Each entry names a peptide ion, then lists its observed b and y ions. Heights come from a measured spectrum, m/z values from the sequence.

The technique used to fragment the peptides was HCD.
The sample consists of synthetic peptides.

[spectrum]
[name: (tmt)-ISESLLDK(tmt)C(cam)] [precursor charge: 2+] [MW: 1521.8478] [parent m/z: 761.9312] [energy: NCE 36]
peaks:
536.306[100] <y2>
987.556[90] <b7>
1180.608[58] <y8>
343.254[41] <b1>
759.445[40] <b5>
559.329[30] <b3>
646.361[29] <b4>
872.529[29] <b6>
964.534[27] <y6>
672.911[26] <b8++>
764.417[25] <y4>
651.333[24] <y3>
877.501[14] <y5>
430.286[12] <b2>
1093.576[10] <y7>

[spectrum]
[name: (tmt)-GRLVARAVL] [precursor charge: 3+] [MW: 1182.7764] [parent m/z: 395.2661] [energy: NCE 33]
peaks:
529.346[100] <y5>
222.150[97] <b2++>
132.102[64] <y1>
628.414[56] <y6>
741.498[31] <y7>
363.745[28] <b5++>
328.226[25] <b4++>
231.170[14] <y2>
287.192[11] <b1>
278.692[8] <b3++>
441.795[6] <b6++>
477.314[6] <b7++>
526.848[6] <b8++>

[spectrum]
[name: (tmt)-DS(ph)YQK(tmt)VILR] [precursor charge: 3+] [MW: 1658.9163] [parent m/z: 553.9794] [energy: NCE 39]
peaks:
175.119[100] <y1>
345.197[42] <b1>
574.871[32] <y7++>
580.791[22] <b5++>
630.326[18] <b6++>
288.203[12] <y2>
401.287[11] <y3>
500.355[10] <y4>
686.868[9] <b7++>
429.310[8] <y5++>
493.340[8] <y6++>
658.370[8] <y8++>
512.195[4] <b2>
803.317[2] <b4>

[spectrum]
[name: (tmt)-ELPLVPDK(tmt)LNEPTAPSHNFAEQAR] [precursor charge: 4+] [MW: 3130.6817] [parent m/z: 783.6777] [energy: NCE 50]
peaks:
359.213[100] <b1>
472.297[91] <b2>
682.434[47] <b4>
569.350[31] <b3>
175.119[23] <y1>
835.406[20] <y7>
721.363[15] <y6>
374.215[14] <y3>
781.502[14] <b5>
574.294[13] <y5>
503.257[6] <y4>
1156.549[6] <y10>
246.156[5] <y2>
252.132[4] <y4++>
972.465[4] <y8>
1059.497[4] <y9>
993.582[3] <b7>
675.924[2] <b8++>
789.487[2] <b10++>
854.008[2] <b11++>
486.736[1] <y8++>
1227.587[1] <y11>
1425.687[1] <y13>

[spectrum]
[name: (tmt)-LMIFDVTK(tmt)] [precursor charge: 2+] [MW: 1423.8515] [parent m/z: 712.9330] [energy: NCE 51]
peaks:
343.254[100] <b1>
474.295[46] <b2>
376.276[17] <y1>
477.323[12] <y2>
587.379[8] <b3>
476.289[7] <y6++>
576.392[6] <y3>
849.474[4] <b5>
691.419[2] <y4>
734.447[1] <b4>

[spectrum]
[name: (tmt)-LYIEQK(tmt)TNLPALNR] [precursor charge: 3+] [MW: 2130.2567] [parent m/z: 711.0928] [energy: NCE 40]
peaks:
724.929[100] <b8++>
343.254[95] <b1>
506.318[95] <b2>
570.336[83] <y5>
175.119[82] <y1>
781.471[54] <b9++>
748.444[52] <b4>
619.402[48] <b3>
898.510[43] <y8>
895.012[32] <y13++>
683.420[29] <y6>
617.384[28] <b6++>
797.463[28] <y7>
876.503[21] <b5>
979.080[21] <b13++>
667.908[20] <b7++>
865.516[20] <b11++>
692.417[19] <y10++>
813.480[18] <y12++>
756.938[17] <y11++>
289.162[15] <y2>
1512.870[12] <y11>
1255.768[11] <y9>
628.388[9] <y9++>
829.998[8] <b10++>
402.246[7] <y3>
473.283[7] <y4>
1383.827[7] <y10>
922.058[4] <b12++>
1625.954[3] <y12>

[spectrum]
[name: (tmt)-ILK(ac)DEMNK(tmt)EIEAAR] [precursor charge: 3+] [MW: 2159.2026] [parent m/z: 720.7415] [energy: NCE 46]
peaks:
175.119[100] <y1>
343.254[94] <b1>
317.193[62] <y3>
456.338[45] <b2>
741.471[44] <b4>
559.320[30] <y5>
626.444[21] <b3>
870.513[19] <b5>
446.236[17] <y4>
246.156[13] <y2>
688.362[12] <y6>
801.452[11] <b9++>
710.377[7] <y10++>
1001.554[6] <b6>
1115.597[6] <b7>
736.931[5] <b8++>
909.485[5] <y13++>
645.856[4] <y9++>
1419.746[4] <y10>
313.726[3] <b3++>
523.314[3] <y7++>
1534.773[3] <y11>
371.239[2] <b4++>
852.943[2] <y12++>
857.994[2] <b10++>
922.516[2] <b11++>
1159.663[2] <y8>
1290.704[2] <y9>

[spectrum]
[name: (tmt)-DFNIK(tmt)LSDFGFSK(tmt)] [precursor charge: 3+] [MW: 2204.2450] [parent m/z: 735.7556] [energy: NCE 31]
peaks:
696.400[100] <b8++>
814.466[41] <y5>
1016.525[18] <y7>
538.829[15] <b5++>
595.371[13] <b6++>
667.398[12] <y4>
769.935[12] <b9++>
376.276[11] <y1>
931.035[11] <y12++>
345.197[9] <b1>
638.887[9] <b7++>
798.445[9] <b10++>
871.980[9] <b11++>
463.308[7] <y2>
743.937[6] <y9++>
1129.609[6] <y8>
929.493[5] <y6>
492.266[4] <b2>
606.308[4] <b3>
610.376[4] <y3>
719.393[4] <b4>
915.496[4] <b12++>
800.479[3] <y10++>
857.501[3] <y11++>